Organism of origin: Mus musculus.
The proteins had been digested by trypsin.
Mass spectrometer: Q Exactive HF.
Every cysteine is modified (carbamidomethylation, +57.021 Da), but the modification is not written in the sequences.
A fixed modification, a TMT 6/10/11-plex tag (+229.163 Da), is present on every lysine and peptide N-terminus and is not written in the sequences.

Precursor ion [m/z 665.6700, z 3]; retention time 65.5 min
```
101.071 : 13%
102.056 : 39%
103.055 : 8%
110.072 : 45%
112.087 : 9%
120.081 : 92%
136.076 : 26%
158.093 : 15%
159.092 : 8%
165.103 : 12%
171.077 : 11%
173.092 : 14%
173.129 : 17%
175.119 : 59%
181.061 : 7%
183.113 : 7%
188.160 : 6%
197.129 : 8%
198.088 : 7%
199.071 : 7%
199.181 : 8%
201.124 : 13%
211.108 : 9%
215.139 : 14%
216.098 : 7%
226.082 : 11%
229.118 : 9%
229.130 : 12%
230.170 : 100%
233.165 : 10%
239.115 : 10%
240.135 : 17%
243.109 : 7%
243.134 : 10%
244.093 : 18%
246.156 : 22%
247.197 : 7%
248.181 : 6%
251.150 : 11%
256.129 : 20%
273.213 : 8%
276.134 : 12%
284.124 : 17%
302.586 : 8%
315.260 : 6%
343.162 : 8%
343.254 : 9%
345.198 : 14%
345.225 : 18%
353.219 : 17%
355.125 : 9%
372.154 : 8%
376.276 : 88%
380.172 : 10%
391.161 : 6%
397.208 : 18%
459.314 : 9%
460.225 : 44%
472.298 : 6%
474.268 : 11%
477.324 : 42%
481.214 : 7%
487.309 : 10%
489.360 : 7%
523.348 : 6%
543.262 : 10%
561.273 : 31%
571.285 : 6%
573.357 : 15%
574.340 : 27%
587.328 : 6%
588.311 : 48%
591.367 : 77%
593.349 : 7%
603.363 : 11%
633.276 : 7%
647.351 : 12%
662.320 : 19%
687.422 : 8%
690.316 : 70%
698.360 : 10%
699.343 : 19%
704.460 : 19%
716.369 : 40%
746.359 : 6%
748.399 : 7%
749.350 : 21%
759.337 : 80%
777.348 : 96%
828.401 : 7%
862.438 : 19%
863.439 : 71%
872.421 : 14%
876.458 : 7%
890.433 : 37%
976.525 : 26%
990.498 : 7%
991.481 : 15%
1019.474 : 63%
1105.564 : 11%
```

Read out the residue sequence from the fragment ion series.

The precursor is at m/z 665.6700, its charge is 3+, and its neutral mass is 1993.988 Da.

Starting from water plus a proton (19.018), the y series reads from the C-terminus:
y1 175.119: +156.101 = R
y2 246.156: +71.037 = A
y3 345.225: +99.069 = V
y4 474.268: +129.043 = E
y5 588.311: +114.043 = N
y6 716.369: +128.058 = Q
y7 863.439: +147.070 = F
y8 976.525: +113.086 = L/I
y9 1105.564: +129.039 = E
Last y -> MH+ (whole peptide): 889.43 = residues not identified by this step

Starting from a proton (1.007), the b series reads from the N-terminus:
b1 345.198: +344.191 = D with the terminal +229.16
b2 460.225: +115.027 = D
b3 561.273: +101.048 = T
b4 690.316: +129.043 = E
b5 777.348: +87.032 = S
b6 890.433: +113.085 = L/I
b7 1019.474: +129.041 = E

Spectrum assigned to DDTESLEIFQNEVAR (calc. 1993.980 Da). The steps do not tell L from I, so the letters chosen there are not shown by the ladders.

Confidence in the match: 99%
Peak annotations: 175.119 [y1], 246.156 [y2], 345.225 [y3], 474.268 [y4], 588.311 [y5], 716.369 [y6], 863.439 [y7], 976.525 [y8], 1105.564 [y9], 345.198 [b1], 460.225 [b2], 561.273 [b3], 690.316 [b4], 777.348 [b5], 890.433 [b6], 1019.474 [b7], 158.093 [y1-17], 229.130 [y2-17], 571.285 [y5-17], 698.360 [y6-18], 699.343 [y6-17], 543.262 [b3-18], 759.337 [b5-18], 872.421 [b6-18], 662.320 [a4], 749.350 [a5], 862.438 [a6], 991.481 [a7], 173.129 [int. SL-28], 183.113 [int. SL-18], 201.124 [int. SL], 211.108 [int. EV-18], 215.139 [int. LE-28], 216.098 [int. NE-28], 226.082 [int. NE-18], 229.118 [int. EV], 243.109 [int. QN], 243.134 [int. LE], 244.093 [int. NE], 276.134 [int. FQ], 343.162 [int. NEV], 372.154 [int. QNE], 101.071 [imm Q], 102.056 [imm E], 112.087 [imm R-17], 120.081 [imm F], 230.170 [tag ion]